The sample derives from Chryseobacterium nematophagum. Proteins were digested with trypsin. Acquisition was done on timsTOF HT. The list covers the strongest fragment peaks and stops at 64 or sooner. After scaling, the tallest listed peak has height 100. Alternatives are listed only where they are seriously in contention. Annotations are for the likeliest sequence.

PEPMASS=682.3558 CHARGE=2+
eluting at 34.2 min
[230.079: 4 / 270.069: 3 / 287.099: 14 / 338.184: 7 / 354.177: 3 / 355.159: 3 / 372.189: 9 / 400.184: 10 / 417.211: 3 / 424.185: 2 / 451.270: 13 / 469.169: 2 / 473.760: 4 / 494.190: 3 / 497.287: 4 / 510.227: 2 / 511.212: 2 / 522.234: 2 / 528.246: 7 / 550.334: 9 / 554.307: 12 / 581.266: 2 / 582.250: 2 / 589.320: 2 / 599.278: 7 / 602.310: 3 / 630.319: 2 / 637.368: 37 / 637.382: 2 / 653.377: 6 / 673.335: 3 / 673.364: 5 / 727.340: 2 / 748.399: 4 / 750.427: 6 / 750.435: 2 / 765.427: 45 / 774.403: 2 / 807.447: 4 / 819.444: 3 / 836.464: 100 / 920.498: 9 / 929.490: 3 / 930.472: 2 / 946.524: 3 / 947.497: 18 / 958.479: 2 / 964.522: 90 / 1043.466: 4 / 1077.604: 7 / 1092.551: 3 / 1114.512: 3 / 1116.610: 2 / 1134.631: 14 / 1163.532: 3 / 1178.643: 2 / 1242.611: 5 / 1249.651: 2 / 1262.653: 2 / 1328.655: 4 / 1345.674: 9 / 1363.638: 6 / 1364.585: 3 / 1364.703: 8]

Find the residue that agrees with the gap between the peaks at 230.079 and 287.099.
Observed 57.020, residue mass 57.021, matched to glycine (G).

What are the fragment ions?
y_2 at 338.184 | y_3 at 451.270 | y_4 at 550.334 | y_5 at 637.368 | y_6 at 765.427 | y_7 at 836.464 | y_8 at 964.522 | y_9 at 1077.604 | y_10 at 1134.631 | y_11 at 1249.651 | b_2 at 230.079 | b_3 at 287.099 | b_4 at 400.184 | b_5 at 528.246 | b_6 at 599.278 | b_7 at 727.340 | y_6-NH3 at 748.399 | y_7-NH3 at 819.444 | y_8-H2O at 946.524 | y_8-NH3 at 947.497 | y_8-H2O++ at 473.760 | y_10-H2O at 1116.610 | b_3-NH3 at 270.069 | b_5-H2O at 510.227 | b_5-NH3 at 511.212 | b_6-H2O at 581.266 | b_6-NH3 at 582.250 | a_4 at 372.189

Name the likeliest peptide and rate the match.
NDGLQAQSVLYR (confidence 0.99)

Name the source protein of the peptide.
prolyl oligopeptidase (D1632_01215, A0A3M7LGG9), residues 108 to 119 (other genes whose proteins hold it: 1).